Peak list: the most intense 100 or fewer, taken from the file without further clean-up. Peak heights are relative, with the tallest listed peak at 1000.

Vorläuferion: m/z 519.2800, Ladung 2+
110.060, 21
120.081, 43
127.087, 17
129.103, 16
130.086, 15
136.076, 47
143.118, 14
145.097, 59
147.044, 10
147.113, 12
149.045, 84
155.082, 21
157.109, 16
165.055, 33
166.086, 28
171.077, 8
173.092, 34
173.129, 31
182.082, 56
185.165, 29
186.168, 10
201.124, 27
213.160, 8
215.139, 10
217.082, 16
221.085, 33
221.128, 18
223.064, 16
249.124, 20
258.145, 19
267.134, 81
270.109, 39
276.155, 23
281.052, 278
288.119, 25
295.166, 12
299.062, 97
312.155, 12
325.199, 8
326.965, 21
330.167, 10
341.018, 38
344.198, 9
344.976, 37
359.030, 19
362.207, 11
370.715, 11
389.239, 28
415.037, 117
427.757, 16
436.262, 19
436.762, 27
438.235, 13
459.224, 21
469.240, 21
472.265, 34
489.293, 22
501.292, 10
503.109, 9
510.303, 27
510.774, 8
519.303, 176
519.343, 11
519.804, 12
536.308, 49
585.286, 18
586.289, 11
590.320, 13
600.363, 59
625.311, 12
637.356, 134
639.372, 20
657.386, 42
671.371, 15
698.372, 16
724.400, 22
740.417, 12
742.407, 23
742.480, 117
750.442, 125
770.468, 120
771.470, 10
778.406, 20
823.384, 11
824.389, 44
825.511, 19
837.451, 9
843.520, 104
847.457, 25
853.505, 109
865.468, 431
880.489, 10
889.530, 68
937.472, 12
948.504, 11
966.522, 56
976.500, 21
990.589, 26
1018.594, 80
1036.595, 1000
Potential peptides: {"ATDLTFLEK": "99%"}
Modifications: none
Molecular formula: C47H76N10O16
Mass error: +1.3 ppm
Bonds covered: 8 of 8
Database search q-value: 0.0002
Measured neutral mass: 1036.545 Da
Fragment matches:
147.113: y1 +K
276.155: y2 +E
389.239: y3 +L
536.308: y4 +F
637.356: y5 +T
750.442: y6 +L
865.468: y7 +D
966.522: y8 +T
173.092: b2 +AT
288.119: b3 +D
129.103: y1-H2O
130.086: y1-NH3
258.145: y2-H2O
847.457: y7-H2O
948.504: y8-H2O
155.082: b2-H2O
270.109: b3-H2O
145.097: a2
312.155: internal-TDL-H2O
330.167: internal-TDL
344.198: internal-LTF-H2O
362.207: internal-LTF
120.081: Imm-F
Likely co-fragmented peptide: RPAFKGLTF, 2+, precursor 518.80. Ions: y1 166.086, y2 267.134, b3 325.199, b4 472.265, b5 600.363, b6 657.386, b7 770.468, y8 880.489

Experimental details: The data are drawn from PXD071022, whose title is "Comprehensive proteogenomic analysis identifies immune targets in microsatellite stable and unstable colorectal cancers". In terms of species, the sample is from Homo sapiens. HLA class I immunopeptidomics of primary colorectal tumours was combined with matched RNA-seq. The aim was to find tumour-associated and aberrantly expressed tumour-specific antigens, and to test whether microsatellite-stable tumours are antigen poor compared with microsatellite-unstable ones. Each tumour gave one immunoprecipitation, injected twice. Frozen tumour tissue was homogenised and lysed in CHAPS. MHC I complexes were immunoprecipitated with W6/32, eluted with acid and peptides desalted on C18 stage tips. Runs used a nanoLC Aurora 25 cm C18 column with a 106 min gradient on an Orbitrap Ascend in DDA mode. Sample conditions: material: primary tumor tissue (colon); clinical group: gastrointestinal stromal tumor; extract: HLA class I peptides (W6/32 immunoprecipitation). Note that the peptides were measured with no protease digestion. Source instrument: Orbitrap Ascend.